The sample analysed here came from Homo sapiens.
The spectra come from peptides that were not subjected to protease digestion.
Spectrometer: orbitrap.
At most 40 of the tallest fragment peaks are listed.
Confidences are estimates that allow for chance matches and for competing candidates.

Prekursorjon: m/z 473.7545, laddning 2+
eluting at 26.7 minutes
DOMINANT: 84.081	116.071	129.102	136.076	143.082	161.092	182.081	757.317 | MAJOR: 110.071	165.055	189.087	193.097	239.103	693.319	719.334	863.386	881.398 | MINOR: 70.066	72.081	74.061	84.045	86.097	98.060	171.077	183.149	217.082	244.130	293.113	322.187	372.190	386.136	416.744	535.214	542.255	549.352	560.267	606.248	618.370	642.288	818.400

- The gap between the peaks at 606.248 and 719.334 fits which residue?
  Difference 113.086, in line with leucine or isoleucine (L/I) (residue mass 113.084).

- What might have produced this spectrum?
  KVIAHSEY (very high)

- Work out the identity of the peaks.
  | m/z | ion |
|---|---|
| 72.08 | imm. V |
| 84.05 | imm. E-H2O |
| 84.08 | imm. K-NH3 |
| 86.10 | imm. L/I |
| 110.07 | imm. H |
| 136.08 | imm. Y |
| 182.08 | y1 |
| 293.11 | y2-H2O |
| 322.19 | internal IAH |
| 535.21 | y4 |
| 549.35 | b5 |
| 606.25 | y5 |
| 618.37 | b6-H2O |
| 719.33 | y6 |
| 818.40 | y7 |

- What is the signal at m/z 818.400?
  The ion y7 accounts for m/z 818.400: the last 7 residues (VIAHSEY), charge 1+.